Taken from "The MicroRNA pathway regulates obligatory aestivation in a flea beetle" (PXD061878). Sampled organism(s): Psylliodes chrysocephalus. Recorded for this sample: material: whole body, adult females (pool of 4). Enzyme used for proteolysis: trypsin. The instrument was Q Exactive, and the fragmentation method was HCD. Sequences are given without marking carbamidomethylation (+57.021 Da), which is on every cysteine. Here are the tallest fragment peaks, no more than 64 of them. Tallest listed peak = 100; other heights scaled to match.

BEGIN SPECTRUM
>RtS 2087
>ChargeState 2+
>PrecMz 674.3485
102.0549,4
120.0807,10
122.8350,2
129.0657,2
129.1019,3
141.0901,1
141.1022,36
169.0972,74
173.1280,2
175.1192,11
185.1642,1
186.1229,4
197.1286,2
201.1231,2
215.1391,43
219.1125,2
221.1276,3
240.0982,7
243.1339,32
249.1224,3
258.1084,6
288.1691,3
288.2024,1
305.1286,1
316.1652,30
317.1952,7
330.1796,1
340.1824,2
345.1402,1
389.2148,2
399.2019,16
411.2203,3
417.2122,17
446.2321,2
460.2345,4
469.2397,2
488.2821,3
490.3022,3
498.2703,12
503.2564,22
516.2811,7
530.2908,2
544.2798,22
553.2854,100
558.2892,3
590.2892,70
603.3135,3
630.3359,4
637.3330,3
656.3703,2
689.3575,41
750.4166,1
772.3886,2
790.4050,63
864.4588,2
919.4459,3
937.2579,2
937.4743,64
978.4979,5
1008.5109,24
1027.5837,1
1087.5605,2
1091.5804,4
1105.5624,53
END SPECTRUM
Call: LEPAFTVSGEAAR
Estimated probability: 99%
Modified residues: none; Precursor mass error: -0.4 ppm; Backbone bonds with an ion: 10 of 12; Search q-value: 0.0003; Source protein: Catalase (PSYICH_LOCUS2330, A0A9P0CCJ7); Species: Psylliodes chrysocephalus; Observed mass: 1346.682 Da; Order taken from the database: L1-E2
Annotated peaks: 553.29 (y11++), 169.10 (internal PA), 590.29 (y6), 937.47 (y9), 790.41 (y8), 1105.56 (y11), 215.14 (a2), 689.36 (y7), 141.10 (internal PA-CO), 243.13 (b2), 316.17 (internal PAF), 1008.51 (y10), 544.28 (y11-H2O++), 503.26 (y5), 417.21 (internal PAFT), 175.12 (y1), 120.08 (imm F), 317.20 (y3), 516.28 (internal PAFTV), 460.23 (y9-H2O++), 102.05 (imm E), 603.31 (internal PAFTVS), 558.29 (b5), 249.12 (internal FT), 221.13 (internal FT-CO), 411.22 (b4), 446.23 (y4), 201.12 (internal TV), 469.24 (y9++), 340.18 (b3), 219.11 (internal AF), 772.39 (y8-H2O), 1087.56 (y11-H2O), 173.13 (internal TV-CO), 345.14 (internal SGEA)
Another precursor seems to contribute: EQLNNLM(ox)TTLR, 2+, precursor 674.85. Ions: 258.11 (b2), 288.20 (y2), 637.33 (y5), 750.42 (y6), 864.46 (y7), 978.50 (y8), 1091.58 (y9)